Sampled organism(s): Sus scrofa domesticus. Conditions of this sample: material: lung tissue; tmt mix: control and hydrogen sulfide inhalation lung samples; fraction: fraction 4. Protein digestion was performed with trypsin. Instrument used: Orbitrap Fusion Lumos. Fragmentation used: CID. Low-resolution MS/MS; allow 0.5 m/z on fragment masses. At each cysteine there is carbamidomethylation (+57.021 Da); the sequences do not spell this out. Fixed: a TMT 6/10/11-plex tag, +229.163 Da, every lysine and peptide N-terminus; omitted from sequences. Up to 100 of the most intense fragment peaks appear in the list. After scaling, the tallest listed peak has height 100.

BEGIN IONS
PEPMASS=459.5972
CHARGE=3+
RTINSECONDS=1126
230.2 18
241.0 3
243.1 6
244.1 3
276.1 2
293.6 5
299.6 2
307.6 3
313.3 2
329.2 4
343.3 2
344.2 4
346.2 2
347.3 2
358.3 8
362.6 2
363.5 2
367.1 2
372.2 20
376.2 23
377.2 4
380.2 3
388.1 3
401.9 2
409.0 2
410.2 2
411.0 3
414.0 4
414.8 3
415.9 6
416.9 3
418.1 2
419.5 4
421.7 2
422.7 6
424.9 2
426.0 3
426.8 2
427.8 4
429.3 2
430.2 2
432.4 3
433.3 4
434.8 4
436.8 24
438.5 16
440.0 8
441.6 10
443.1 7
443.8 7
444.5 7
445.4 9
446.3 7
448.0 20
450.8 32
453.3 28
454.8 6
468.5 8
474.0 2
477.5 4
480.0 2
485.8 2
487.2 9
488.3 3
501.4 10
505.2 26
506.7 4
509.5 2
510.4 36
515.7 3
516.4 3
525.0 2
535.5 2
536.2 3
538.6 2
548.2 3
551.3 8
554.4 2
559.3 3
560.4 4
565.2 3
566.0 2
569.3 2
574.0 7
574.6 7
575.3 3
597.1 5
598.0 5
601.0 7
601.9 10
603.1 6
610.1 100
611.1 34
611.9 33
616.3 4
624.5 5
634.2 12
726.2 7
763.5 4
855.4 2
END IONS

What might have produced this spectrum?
{"VREEEEK": 0.99}

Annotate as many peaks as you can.
329.2 is b1, 372.2 is b4++, 376.2 is y1, 377.2 is y1 isotope, 436.8 is b5++, 487.2 is y2-H2O, 488.3 is y2-H2O isotope, 501.4 is b6++, 505.2 is y2, 634.2 is y3

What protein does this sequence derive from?
Caldesmon 1 (CALD1, A0A8D0S0Y4), residues 674 to 680; number of other genes with the same peptide: 22.

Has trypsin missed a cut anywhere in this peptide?
1 found, after R2.